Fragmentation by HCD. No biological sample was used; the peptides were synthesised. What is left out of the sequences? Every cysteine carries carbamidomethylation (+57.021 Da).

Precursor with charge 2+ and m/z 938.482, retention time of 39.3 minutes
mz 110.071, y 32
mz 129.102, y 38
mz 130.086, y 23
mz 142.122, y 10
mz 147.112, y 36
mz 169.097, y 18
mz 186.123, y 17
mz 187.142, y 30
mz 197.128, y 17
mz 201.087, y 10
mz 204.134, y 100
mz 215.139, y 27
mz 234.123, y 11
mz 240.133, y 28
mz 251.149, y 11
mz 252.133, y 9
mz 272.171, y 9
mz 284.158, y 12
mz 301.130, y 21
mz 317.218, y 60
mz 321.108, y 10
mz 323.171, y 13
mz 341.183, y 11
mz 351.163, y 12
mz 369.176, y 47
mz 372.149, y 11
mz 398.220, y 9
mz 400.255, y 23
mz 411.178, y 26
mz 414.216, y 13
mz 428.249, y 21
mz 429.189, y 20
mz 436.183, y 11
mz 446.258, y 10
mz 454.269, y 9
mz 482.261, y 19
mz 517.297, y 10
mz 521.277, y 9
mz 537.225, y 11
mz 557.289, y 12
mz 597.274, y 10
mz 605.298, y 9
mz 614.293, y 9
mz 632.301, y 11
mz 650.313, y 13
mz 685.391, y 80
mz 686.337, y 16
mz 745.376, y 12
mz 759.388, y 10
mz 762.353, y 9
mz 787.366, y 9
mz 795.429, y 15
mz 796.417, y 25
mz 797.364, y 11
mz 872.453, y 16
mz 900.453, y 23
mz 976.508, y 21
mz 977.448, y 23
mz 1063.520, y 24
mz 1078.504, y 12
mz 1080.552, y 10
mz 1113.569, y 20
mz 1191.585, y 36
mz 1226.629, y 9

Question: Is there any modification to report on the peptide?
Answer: None.

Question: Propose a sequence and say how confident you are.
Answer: ITSSNFLHYQPAAELGK [almost certain, 99%]

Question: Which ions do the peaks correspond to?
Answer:
147.112: y1+
204.134: y2+
317.218: y3+
446.258: y4+
517.297: y5+
685.391: y7+
976.508: y9+
1113.569: y10+
557.289: y10++
215.139: b2+
650.313: b6+
900.453: b8+
1063.520: b9+
1191.585: b10+
129.102: y1-H2O+
130.086: y1-NH3+
186.123: y2-H2O+
428.249: y4-H2O+
795.429: y8-H2O+
796.417: y8-NH3+
398.220: y8-H2O++
197.128: b2-H2O+
284.158: b3-H2O+
632.301: b6-H2O+
187.142: a2+
169.097: internal PA
201.087: internal AE
240.133: internal PAA
251.149: internal LH
301.130: internal HY
369.176: internal PAAE
414.216: internal LHY
429.189: internal HYQ
436.183: internal SSNF
482.261: internal PAAEL
110.071: immonium H

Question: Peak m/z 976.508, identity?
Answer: The signal at m/z 976.508 corresponds to y9+, namely the last 9 residues (YQPAAELGK), charge 1+.

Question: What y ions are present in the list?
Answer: y1, y2, y3, y4, y5, y7, y9 and y10.

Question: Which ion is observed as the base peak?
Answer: mz=204.134; ion=y2+; description=the last 2 residues (GK), charge 1+